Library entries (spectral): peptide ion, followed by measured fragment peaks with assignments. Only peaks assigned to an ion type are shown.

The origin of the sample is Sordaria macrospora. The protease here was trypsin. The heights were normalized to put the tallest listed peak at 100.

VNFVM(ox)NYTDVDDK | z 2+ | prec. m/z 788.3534
120.081: 23 Imm-F
129.102: 10 y1-H2O
130.086: 5 y1-NH3
136.075: 4 Imm-Y
147.113: 12 y1
186.123: 6 a2
197.092: 14 b2-NH3
214.118: 100 b2
219.149: 18 internal FV-CO
247.111: 5 internal VM(ox)
247.144: 6 internal FV
262.085: 5 internal M(ox)N
262.142: 23 y2
333.192: 3 a3
343.175: 5 b3-H2O
344.159: 7 b3-NH3
361.188: 65 b3
377.165: 26 y3
394.180: 9 internal FVM(ox)
425.149: 6 internal M(ox)NY
432.258: 4 a4
443.227: 2 b4-NH3
460.254: 5 b4
476.235: 22 y4
508.225: 7 internal NFVM(ox)
558.731: 6 y9++
591.261: 21 y5
607.286: 3 b5
608.259: 4 y10++
692.307: 42 y6
704.305: 3 b6-NH3
756.349: 2 p-CH4SO++
855.371: 25 y7
951.401: 2 y8-H2O
952.380: 5 y8-NH3
969.415: 54 y8
1052.447: 47 y9-CH4SO
1099.418: 5 y9-NH3
1116.451: 65 y9
1151.520: 28 y10-CH4SO
1215.517: 29 y10
1298.584: 11 y11-CH4SO
1362.594: 15 y11
Reliability: 99%

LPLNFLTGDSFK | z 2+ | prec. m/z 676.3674
120.081: 17 Imm-F
129.102: 10 y1-H2O
130.086: 6 y1-NH3
147.113: 16 y1
183.149: 66 a2
211.144: 56 b2
228.134: 5 internal LN
234.123: 3 internal NF-CO
262.119: 4 internal NF
276.172: 1 y2-H2O
294.180: 6 y2
306.215: 2 b3-H2O
324.228: 3 b3
325.187: 25 internal PLN
375.201: 7 internal LNF
381.213: 22 y3
421.240: 2 b4-NH3
438.273: 8 b4
472.252: 11 internal PLNF
496.240: 4 y4
553.260: 19 y5
557.342: 7 a5
568.315: 5 b5-NH3
585.339: 9 b5
610.817: 2 y11-H2O++
611.309: 9 y11-NH3++
619.824: 38 y11++
636.295: 2 y6-H2O
654.307: 45 y6
667.852: 3 p-NH3++
767.393: 48 y7
914.460: 43 y8
1011.470: 6 y9-NH3
1028.504: 100 y9
1124.554: 4 y10-NH3
1141.586: 49 y10
1238.636: 12 y11
Reliability: 99%

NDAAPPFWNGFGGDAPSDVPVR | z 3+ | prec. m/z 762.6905
175.119: 12 y1
230.077: 42 b2
273.118: 8 a3
284.089: 6 b3-NH3
301.114: 64 b3
342.180: 11 internal PPF
354.214: 5 y3-NH3
371.240: 29 y3
372.151: 16 b4
470.309: 51 y4
585.337: 6 y5
672.369: 15 y6
699.323: 10 internal PPFWNG
713.326: 10 b7
769.421: 100 y7
840.456: 36 y8
899.401: 5 b8
949.452: 6 y18-NH3++
955.487: 9 y9
1012.505: 9 y10
1069.529: 44 y11
1273.615: 13 y13
1914.909: 63 y18
Reliability: 99%

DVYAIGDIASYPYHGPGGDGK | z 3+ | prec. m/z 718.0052
187.107: 71 a2
204.134: 17 y2
215.102: 29 b2
378.165: 47 b3
449.201: 33 b4
587.277: 42 y7
724.334: 14 y8
984.447: 100 y10
1234.551: 48 y12
1305.575: 23 y13
1418.670: 23 y14
1774.833: 18 y18
Reliability: 99%